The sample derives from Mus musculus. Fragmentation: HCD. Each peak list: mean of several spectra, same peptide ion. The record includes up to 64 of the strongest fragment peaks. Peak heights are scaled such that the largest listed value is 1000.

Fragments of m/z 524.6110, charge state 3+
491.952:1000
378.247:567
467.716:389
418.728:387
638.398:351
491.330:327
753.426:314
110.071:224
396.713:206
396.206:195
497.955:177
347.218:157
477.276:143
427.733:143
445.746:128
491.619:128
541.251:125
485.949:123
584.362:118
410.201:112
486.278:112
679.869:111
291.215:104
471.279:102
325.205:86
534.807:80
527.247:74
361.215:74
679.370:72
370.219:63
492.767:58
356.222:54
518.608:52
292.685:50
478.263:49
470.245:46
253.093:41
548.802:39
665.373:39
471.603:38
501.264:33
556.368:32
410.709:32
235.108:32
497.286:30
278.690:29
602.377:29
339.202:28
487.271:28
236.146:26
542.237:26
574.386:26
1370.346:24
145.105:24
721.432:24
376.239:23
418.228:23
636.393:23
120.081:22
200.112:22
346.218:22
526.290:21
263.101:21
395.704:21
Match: [+144.1021]-RTS[+79.9663]IHDFLSK[+144.1021] (low); alternatively [+144.1021]-RT[+79.9663]SIHDFLSK[+144.1021] (very low)
Too few site-determining ions to place the modification firmly.
Annotation, taking the likeliest candidate:
m/z 491.952: parent-98^3
m/z 378.247: y2
m/z 467.716: b6^2
m/z 418.728: b6-98^2
m/z 638.398: y4
m/z 491.330: y3
m/z 753.426: y5
m/z 110.071: imm H
m/z 445.746: y6^2
m/z 541.251: b7^2
m/z 584.362: b4-98
m/z 410.201: b5^2
m/z 291.215: y1
m/z 471.279: b3-98
m/z 518.608: parent-18^3
m/z 292.685: b4-98^2
m/z 253.093: internal-HD
m/z 548.802: b8-98^2
m/z 410.709: b5^2 M+1
m/z 235.108: internal-DF-28
m/z 236.146: b3-98^2
m/z 145.105: whole tag
m/z 120.081: imm F
m/z 263.101: internal-DF